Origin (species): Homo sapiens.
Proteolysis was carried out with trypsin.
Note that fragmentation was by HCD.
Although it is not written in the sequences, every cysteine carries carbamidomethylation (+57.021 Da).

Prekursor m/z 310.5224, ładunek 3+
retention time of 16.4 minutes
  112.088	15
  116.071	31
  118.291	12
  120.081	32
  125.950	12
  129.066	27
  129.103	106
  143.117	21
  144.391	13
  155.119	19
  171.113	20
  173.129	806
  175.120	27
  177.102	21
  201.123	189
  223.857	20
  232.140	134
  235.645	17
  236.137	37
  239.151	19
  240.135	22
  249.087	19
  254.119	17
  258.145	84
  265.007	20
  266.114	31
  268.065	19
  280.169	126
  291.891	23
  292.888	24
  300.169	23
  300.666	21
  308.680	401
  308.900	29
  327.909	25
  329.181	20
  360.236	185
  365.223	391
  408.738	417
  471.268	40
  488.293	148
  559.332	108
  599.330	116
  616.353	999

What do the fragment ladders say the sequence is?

With a charge of 3+, the precursor at m/z 310.5224 amounts to 928.545 Da as a neutral molecule.

Start at 19.018 (water plus a proton) and follow the y series from the C-terminus:
y1 175.120: +156.102 = R
y2 232.140: +57.020 = G
y3 360.236: +128.096 = K
y4 488.293: +128.057 = Q
y5 559.332: +71.039 = A
y6 616.353: +57.021 = G
Final y -> MH+: 313.20 = a stretch of undetermined residues

Reading, N- to C-terminus: <gap 313.20>GAQKGR (unresolved stretches are given as masses).

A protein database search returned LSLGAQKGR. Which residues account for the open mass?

313.20 Da is LSL, whose residues add up to 313.200.
Whole peptide: calculated 928.545 Da, measured 928.545.

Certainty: very strong
Fragment assignments:
mz,ion
175.120,y1 +R
232.140,y2 +G
360.236,y3 +K
488.293,y4 +Q
559.332,y5 +A
280.169,y5^2
616.353,y6 +G
308.680,y6^2
365.223,y7^2 +L
408.738,y8^2 +S
201.123,b2 +LS
471.268,y4-NH3
236.137,y4-NH3^2
599.330,y6-NH3
300.169,y6-NH3^2
173.129,a2
129.066,int. GA
143.117,int. LG-CO
171.113,int. LG
240.135,int. SLG-H2O
258.145,int. SLG
329.181,int. SLGA
112.088,immonium R-NH3